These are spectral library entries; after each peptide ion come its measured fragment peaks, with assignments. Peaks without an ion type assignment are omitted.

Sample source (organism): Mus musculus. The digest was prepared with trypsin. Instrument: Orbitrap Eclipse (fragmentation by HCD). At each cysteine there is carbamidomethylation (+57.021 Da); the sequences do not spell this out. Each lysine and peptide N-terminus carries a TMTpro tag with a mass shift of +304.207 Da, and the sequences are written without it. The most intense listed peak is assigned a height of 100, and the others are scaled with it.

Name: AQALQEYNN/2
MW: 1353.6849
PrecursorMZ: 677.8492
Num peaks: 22
136.08 34 Imm-Y
230.08 14 y2-NH3
240.10 4 internal-QE-H2O
242.15 4 internal-LQ
247.10 10 y2
258.11 12 internal-QE
278.11 9 internal-YN
305.21 8 tag ion
348.26 5 a1
376.25 19 b1
393.14 4 y3-NH3
476.31 3 a2
504.31 41 b2
547.35 10 a3
575.35 100 b3
660.44 10 a4
688.43 58 b4
788.49 5 a5
816.49 26 b5
917.54 5 a6
928.50 4 b6-NH3
945.53 30 b6
Confidence: 99%